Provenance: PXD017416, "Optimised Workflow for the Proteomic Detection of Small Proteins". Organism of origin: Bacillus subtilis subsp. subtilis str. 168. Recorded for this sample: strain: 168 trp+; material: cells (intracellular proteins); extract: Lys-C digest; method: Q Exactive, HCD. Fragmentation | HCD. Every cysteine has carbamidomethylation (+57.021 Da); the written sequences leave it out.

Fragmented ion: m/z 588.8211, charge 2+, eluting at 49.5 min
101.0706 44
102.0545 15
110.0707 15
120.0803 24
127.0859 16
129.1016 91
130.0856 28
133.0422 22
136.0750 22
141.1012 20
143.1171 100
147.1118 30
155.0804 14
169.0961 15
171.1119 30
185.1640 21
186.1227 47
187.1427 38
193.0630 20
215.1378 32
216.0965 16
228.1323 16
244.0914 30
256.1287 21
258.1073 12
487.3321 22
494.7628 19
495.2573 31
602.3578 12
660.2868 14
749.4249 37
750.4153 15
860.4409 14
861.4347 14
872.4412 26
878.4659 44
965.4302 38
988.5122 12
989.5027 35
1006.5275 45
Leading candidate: AVQEFDRLAK
Probability correct: 0.99
Modifications: none | Calculated monoisotopic mass: 1175.6299 Da | Error: -1.9 ppm | Matched intensity: 59% | Bonds covered: 6 of 9 | Species: Bacillus subtilis | Measured neutral mass: 1175.628 Da | Order not shown by the fragments: A1-V2, R7-A9
Assignments: immonium Q (101.0706), immonium E (102.0545), immonium F (120.0803), y1-H2O (129.1016), y1-NH3 (130.0856), a2 (143.1171), y1 (147.1118), b2 (171.1119), internal VQ (228.1323), internal QE (258.1073), y4 (487.3321), y8-H2O++ (494.7628), y8-NH3++ (495.2573), y5 (602.3578), y6 (749.4249), y7-NH3 (861.4347), y7 (878.4659), y8-H2O (988.5122), y8-NH3 (989.5027), y8 (1006.5275)